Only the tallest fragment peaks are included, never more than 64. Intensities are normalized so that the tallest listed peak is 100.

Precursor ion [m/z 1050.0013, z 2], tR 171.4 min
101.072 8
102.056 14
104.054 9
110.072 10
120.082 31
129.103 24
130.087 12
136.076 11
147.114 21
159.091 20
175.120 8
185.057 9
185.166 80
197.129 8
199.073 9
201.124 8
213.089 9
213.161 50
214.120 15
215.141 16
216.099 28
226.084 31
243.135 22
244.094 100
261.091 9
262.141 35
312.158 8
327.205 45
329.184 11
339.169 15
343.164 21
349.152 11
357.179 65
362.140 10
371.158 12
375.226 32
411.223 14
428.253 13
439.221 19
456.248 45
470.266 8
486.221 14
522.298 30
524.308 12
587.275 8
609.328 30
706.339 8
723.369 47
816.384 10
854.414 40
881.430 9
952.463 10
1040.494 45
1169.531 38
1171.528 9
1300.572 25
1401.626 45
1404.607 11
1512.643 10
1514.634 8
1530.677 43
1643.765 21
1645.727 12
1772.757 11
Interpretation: LVNELETMEWMNSFLDK (very strong)
Chemical formula: C93H143N21O30S2
Mass error: +6.2 ppm
Backbone bonds with an ion: 15 of 16
Species: Candida albicans
Residues whose order the peaks leave open: L1-V2
Assigned peaks: 244.09 -> int(NE) | 185.17 -> a2 | 357.18 -> int(NEL) | 213.16 -> b2 | 723.37 -> y6 | 327.21 -> b3 | 1040.49 -> y8 | 1401.63 -> y11 | 456.25 -> b4 | 1530.68 -> y12 | 854.41 -> y7 | 1169.53 -> y9 | 262.14 -> y2 | 375.23 -> y3 | 120.08 -> immonium F | 226.08 -> int(NE-H2O) | 522.30 -> y4 | 609.33 -> y5 | 216.10 -> int(NE-CO) | 1300.57 -> y10 | 129.10 -> y1-H2O | 243.14 -> int(EL) | 147.11 -> y1 | 1643.77 -> y13 | 343.16 -> int(VNE) | 159.09 -> immonium W | 439.22 -> b4-NH3 | 215.14 -> int(EL-CO) | 339.17 -> int(NEL-H2O) | 214.12 -> int(VN) | 486.22 -> int(NELE) | 102.06 -> immonium E | 428.25 -> a4 | 130.09 -> y1-NH3 | 349.15 -> int(NSF) | 362.14 -> int(ETM) | 261.09 -> int(ME) | 104.05 -> immonium M | 706.34 -> y6-NH3

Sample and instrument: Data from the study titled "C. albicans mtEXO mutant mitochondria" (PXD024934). Source species: Candida albicans. Recorded for this sample: material: isolated mitochondria; extract: FASP trypsin digest. enzyme=trypsin. Acquisition: HCD on LTQ Orbitrap Elite.